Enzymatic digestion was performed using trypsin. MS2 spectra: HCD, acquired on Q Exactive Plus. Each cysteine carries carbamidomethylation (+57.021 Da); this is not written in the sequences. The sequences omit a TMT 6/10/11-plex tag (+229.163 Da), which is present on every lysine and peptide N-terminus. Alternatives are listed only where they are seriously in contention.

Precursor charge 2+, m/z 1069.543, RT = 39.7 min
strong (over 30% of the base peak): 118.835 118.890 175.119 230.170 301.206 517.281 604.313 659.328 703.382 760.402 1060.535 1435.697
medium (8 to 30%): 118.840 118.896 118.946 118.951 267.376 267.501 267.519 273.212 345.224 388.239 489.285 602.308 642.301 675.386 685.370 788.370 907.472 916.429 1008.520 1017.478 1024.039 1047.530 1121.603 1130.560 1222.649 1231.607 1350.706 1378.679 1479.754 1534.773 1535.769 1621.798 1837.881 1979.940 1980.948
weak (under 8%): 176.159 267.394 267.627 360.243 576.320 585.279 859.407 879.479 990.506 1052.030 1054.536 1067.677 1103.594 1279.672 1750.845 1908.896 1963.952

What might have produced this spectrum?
{"ASESVGFTLTGAEGPCGIR": "near certain, 99%"}

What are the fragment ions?
659.328	y6
517.281	b3
703.382	b5
604.313	b4
301.206	b1
1435.697	y14
175.119	y1
230.170	cleaved tag
1060.535	p-H2O²⁺
760.402	b6
1479.754	b13
907.472	b7
1017.478	y10
916.429	y9
388.239	b2
273.212	a1
1231.607	y12
1621.798	y16
1008.520	b8
1121.603	b9
675.386	a5
1222.649	b10
1837.881	y18
642.301	y6-NH3
1130.560	y11
1378.679	y13
489.285	a3
685.370	b5-H2O
1350.706	b12
1535.769	y15 iso1
788.370	y7
1534.773	y15
602.308	y5
345.224	y3
585.279	y5-NH3
879.479	a7
1750.845	y17
1279.672	b11
1963.952	b18
360.243	a2
859.407	y8
576.320	a4
1103.594	b9-H2O
990.506	b8-H2O

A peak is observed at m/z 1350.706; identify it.
m/z 1350.706 is labelled b12, which refers to the first 12 residues (ASESVGFTLTGA), charge 1+.